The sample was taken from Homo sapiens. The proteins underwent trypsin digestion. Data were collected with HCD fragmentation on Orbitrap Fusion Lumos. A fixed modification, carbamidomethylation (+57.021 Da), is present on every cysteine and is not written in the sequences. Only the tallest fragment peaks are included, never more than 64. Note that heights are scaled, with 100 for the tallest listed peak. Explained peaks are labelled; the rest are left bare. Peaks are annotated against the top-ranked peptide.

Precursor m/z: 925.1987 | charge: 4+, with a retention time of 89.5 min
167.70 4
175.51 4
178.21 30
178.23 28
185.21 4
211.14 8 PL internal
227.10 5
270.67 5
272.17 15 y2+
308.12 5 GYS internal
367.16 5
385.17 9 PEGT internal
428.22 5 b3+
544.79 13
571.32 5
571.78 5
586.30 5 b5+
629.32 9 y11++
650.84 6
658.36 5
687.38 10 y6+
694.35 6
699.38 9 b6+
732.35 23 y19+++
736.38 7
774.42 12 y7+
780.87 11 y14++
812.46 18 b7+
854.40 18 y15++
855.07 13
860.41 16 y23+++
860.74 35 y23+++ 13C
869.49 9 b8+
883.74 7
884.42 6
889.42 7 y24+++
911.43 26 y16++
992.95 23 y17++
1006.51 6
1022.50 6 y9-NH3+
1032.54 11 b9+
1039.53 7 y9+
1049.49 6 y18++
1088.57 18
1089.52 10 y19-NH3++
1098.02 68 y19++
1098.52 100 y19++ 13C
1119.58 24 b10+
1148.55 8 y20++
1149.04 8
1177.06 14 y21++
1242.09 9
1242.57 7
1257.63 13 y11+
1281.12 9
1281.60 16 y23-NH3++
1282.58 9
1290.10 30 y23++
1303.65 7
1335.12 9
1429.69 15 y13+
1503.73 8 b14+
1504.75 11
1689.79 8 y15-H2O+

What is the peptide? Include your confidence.
GQK[+114.0429]GTLIGYSPEGTPLYNFMGDAFQHSSQSIPR - near certain, 99%

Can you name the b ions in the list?
b3, b5, b6, b7, b8, b9, b10 and b14.

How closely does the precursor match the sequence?
Theory gives m/z 925.1980; the error is then +0.7 ppm.